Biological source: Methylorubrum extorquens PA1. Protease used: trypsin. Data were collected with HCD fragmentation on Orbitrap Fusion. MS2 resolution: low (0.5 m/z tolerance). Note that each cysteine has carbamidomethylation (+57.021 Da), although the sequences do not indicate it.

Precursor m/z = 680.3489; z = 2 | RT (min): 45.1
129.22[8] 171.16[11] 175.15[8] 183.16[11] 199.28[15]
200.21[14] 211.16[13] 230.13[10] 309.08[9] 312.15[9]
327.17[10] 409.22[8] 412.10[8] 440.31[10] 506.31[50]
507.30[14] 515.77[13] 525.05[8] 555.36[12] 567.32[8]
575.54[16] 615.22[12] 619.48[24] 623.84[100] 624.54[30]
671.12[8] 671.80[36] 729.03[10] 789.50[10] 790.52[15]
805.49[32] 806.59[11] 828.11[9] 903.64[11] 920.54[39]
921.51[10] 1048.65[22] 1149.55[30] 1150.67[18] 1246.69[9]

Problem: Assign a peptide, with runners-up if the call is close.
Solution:
1. IPTQDGEIPAYR (prob. 99%)

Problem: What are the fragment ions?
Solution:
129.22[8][none] 171.16[11][none] 175.15[8][y1] 183.16[11][a2] 199.28[15][none]
200.21[14][none] 211.16[13][b2] 230.13[10][none] 309.08[9][none] 312.15[9][b3]
327.17[10][none] 409.22[8][y3] 412.10[8][none] 440.31[10][b4] 506.31[50][y4]
507.30[14][y4 isotope] 515.77[13][y9-18^2] 525.05[8][y9^2] 555.36[12][b5] 567.32[8][none]
575.54[16][y10^2] 615.22[12][none] 619.48[24][y5] 623.84[100][y11^2] 624.54[30][none]
671.12[8][none] 671.80[36][prec-18^2] 729.03[10][none] 789.50[10][none] 790.52[15][none]
805.49[32][y7] 806.59[11][y7 isotope] 828.11[9][none] 903.64[11][none] 920.54[39][y8]
921.51[10][y8 isotope] 1048.65[22][y9] 1149.55[30][y10] 1150.67[18][y10 isotope] 1246.69[9][y11]

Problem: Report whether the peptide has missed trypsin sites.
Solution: Count: 0.

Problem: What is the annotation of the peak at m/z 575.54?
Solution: The peak at m/z 575.54 belongs to y10^2, i.e. the last 10 residues (TQDGEIPAYR), charge 2+.

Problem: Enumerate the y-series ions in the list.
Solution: y1, y3, y4, y5, y7, y8, y9, y10 and y11.

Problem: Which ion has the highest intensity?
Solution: The ion at m/z 623.84 is y11^2, corresponding to the last 11 residues (PTQDGEIPAYR), charge 2+.